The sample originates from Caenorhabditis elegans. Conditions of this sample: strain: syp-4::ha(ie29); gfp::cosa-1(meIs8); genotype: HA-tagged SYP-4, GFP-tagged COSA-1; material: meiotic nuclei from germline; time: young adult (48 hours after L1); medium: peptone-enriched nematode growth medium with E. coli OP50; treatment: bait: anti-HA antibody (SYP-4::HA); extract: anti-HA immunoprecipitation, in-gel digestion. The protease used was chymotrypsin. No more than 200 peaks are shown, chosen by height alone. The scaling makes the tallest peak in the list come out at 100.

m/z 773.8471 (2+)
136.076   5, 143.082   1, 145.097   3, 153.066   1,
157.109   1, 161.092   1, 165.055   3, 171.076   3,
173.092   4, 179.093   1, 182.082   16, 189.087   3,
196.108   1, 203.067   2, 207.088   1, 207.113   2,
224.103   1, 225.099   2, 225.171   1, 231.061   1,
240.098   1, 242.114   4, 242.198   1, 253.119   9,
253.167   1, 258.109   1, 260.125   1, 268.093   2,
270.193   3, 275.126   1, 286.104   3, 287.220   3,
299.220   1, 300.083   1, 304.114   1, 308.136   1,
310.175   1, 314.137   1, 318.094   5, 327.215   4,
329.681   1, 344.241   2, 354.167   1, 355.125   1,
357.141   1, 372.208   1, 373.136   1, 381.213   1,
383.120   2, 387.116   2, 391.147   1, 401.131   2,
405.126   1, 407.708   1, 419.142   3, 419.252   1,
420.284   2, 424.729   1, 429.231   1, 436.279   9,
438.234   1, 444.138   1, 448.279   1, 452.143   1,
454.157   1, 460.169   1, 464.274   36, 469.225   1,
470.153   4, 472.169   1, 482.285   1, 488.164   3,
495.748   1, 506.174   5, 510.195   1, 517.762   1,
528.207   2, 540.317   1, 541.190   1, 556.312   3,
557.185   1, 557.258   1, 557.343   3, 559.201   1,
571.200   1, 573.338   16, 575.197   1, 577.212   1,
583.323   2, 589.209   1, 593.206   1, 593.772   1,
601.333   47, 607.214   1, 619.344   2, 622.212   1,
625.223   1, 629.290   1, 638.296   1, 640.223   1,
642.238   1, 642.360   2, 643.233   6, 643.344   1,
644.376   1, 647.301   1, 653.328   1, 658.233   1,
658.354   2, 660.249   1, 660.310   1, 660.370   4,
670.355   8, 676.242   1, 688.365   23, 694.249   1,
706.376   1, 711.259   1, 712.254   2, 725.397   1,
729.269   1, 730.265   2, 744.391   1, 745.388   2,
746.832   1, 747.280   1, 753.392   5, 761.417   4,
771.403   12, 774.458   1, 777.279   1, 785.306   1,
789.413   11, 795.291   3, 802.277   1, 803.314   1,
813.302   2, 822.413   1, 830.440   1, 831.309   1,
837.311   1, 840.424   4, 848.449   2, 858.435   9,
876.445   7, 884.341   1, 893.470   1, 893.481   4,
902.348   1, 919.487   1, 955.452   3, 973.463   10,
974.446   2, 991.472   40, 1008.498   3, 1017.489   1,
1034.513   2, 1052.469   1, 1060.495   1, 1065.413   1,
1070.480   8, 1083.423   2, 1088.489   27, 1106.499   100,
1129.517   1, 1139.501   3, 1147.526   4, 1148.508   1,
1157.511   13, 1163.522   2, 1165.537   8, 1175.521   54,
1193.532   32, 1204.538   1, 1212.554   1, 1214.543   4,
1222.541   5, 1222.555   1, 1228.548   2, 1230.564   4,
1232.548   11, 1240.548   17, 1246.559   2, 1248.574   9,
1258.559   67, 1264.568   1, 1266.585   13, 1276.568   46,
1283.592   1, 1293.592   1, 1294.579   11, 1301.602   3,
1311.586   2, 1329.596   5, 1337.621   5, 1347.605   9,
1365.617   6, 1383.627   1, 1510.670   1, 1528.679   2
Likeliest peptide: RLGHHSTSDDSTAY
Match confidence: very strong, 99%
Chemical formula: C63H95N21O25
Theoretical neutral mass: 1545.6808 Da
Protein match: 2-oxoisovalerate dehydrogenase subunit alpha, mitochondrial (bckd-1A, O45924)
Position in protein: 315-328
Taxon: Caenorhabditis elegans
What each peak is: y1 182.08; y2 253.12; y3 354.17; y10 1083.42; b2 270.19; b3 327.22; b4 464.27; b5 601.33; b6 688.37; b7 789.41; b8 876.45; b9 991.47; b10 1106.50; b11 1193.53; b12 1294.58; b13 1365.62; y10-H2O 1065.41; b2-NH3 253.17; b5-H2O 583.32; b6-H2O 670.36; b7-H2O 771.40; b8-H2O 858.44; b9-H2O 973.46; b9-NH3 974.45; b10-H2O 1088.49; b11-H2O 1175.52; b12-H2O 1276.57; b13-H2O 1347.61; a2 242.20; a3 299.22; a4 436.28; a5 573.34; a6 660.37; a7 761.42; a8 848.45; a11 1165.54; a12 1266.59; a13 1337.62; TA-CO internal 145.10; ST-CO internal 161.09; ST-H2O internal 171.08; TA internal 173.09; ST internal 189.09; SD internal 203.07; HS-H2O internal 207.09; HS internal 225.10; DD internal 231.06; STA-H2O internal 242.11; STA internal 260.13; HH internal 275.13; TSD-H2O internal 286.10; SDD-H2O internal 300.08; TSD internal 304.11; SDD internal 318.09; STSD internal 391.15; SDDS internal 405.13; TSDD internal 419.14; Imm-Y 136.08